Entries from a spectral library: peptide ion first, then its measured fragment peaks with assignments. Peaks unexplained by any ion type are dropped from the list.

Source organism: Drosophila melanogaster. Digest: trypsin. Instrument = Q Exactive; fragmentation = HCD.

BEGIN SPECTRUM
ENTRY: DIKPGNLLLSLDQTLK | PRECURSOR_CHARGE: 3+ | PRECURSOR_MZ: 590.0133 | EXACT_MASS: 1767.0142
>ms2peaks
129.102, 91 "y1-H2O"
130.087, 15 "y1-NH3"
147.113, 28 "y1"
201.123, 59 "a2"
229.118, 18 "b2"
260.196, 14 "y2"
269.122, 17 "int. PGN"
283.174, 10 "int. KPG"
327.130, 10 "int. DQT-H2O"
345.141, 11 "int. DQT"
361.245, 17 "y3"
382.209, 25 "int. PGNL"
472.277, 12 "y4-NH3"
489.303, 23 "y4"
495.291, 11 "int. PGNLL"
604.330, 47 "y5"
608.298, 20 "b6-NH3"
625.330, 57 "b6"
717.416, 25 "y6"
721.389, 13 "b7-NH3"
738.414, 70 "b7"
786.433, 10 "y7-H2O"
804.444, 100 "y7"
851.500, 21 "b8"
899.514, 11 "y8-H2O"
917.529, 80 "y8"
END SPECTRUM
ID confidence: 99%

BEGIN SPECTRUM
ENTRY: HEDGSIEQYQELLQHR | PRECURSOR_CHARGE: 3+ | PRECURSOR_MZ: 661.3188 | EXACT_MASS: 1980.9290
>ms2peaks
101.071, 32 "immonium Q"
102.055, 30 "immonium E"
110.072, 100 "immonium H"
136.076, 79 "immonium Y"
173.129, 7 "int. SI-CO"
175.119, 35 "y1"
201.123, 8 "int. SI"
215.138, 12 "int. IE-CO"
239.114, 6 "a2"
240.097, 7 "int. EQ-H2O"
242.150, 7 "int. LQ"
243.133, 7 "int. IE"
258.108, 8 "int. EQ"
267.109, 12 "b2"
292.130, 8 "int. QY"
312.179, 11 "y2"
440.239, 11 "y3"
508.177, 8 "b5-H2O"
526.188, 14 "b5"
553.321, 15 "y4"
621.257, 11 "b6-H2O"
639.272, 16 "b6"
666.404, 13 "y5"
768.309, 15 "b7"
795.450, 20 "y6"
896.372, 14 "b8"
906.480, 9 "y7-NH3"
1086.574, 9 "y8"
END SPECTRUM
ID confidence: 99%

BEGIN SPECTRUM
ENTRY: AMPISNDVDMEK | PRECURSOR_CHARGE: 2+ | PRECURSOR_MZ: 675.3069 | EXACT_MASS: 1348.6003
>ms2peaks
102.055, 7 "immonium E"
104.053, 13 "immonium M"
129.102, 57 "y1-H2O"
130.086, 22 "y1-NH3"
147.113, 41 "y1"
175.090, 49 "a2"
203.084, 16 "b2"
258.144, 10 "y2-H2O"
276.156, 10 "y2"
298.176, 11 "int. PIS"
317.109, 11 "int. SND"
407.195, 21 "y3"
522.222, 17 "y4"
527.245, 12 "int. PISND"
565.266, 6 "y10-H2O++"
574.269, 30 "y10++"
736.318, 8 "y6"
850.361, 13 "y7"
937.392, 100 "y8"
1050.477, 22 "y9"
1147.529, 21 "y10"
END SPECTRUM
ID confidence: 99%